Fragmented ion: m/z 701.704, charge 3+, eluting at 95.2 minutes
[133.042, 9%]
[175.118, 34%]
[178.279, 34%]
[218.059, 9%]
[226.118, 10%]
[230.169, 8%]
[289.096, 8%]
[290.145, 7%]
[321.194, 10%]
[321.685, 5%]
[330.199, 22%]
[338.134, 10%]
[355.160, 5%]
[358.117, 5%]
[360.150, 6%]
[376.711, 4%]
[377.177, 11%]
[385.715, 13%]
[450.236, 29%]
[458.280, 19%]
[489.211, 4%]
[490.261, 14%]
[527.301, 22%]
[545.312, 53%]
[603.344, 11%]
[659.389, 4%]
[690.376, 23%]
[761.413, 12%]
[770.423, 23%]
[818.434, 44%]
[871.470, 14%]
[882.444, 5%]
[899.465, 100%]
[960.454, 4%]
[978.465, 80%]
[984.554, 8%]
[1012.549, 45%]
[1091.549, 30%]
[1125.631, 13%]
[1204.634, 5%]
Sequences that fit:
  [TMT6plex]-K[Succinyl]SPQELLC[Carbamidomethyl]GASLISDR (confidence 90%)
Modifications: a TMT 6/10/11-plex tag on the N-terminus, succinylation on K1 and carbamidomethylation on C8
Chemical formula: C86[13C]4H152N23[15N]O31S
Calculated mass: 2102.0881 Da
Observed mass: 2102.090 Da
Order taken from the database: none
Ions assigned: y1 at 175.118 | y2 at 290.145 | y3 at 377.177 | y4 at 490.261 | y5 at 603.344 | y6 at 690.376 | y7 at 761.413 | y8 at 818.434 | y9 at 978.465 | y10 at 1091.549 | y11 at 1204.634 | b1 at 458.280 | b2 at 545.312 | b3++ at 321.685 | b4 at 770.423 | b4++ at 385.715 | b5 at 899.465 | b5++ at 450.236 | b6 at 1012.549 | b7 at 1125.631 | y3-NH3 at 360.150 | y9-H2O at 960.454 | b2-H2O at 527.301 | b4-H2O++ at 376.711 | b5-NH3 at 882.444 | a5 at 871.470 | a6 at 984.554 | int. C[Carbamidomethyl]G at 218.059 | int. PQ at 226.118 | int. C[Carbamidomethyl]GA at 289.096 | int. PQE at 355.160 | immonium C(cam) at 133.042 | whole tag at 230.169

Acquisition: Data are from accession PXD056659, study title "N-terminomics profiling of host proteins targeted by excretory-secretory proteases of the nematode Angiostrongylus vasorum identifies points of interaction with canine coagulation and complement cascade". Species in the dataset: Canis lupus familiaris and Angiostrongylus vasorum. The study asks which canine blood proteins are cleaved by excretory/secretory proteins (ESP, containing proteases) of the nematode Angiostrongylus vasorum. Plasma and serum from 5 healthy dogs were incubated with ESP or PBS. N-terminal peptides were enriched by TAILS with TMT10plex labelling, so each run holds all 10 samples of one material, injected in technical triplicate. Sample conditions: material: serum; health: healthy; tmt channels: Angiostrongylus vasorum ESP-treated and PBS control, 5 dogs each; extract: post-polymer N-terminal peptides (TAILS). The peptides come from proteins digested with trypsin. Data were collected with HCD fragmentation on Orbitrap Fusion Lumos.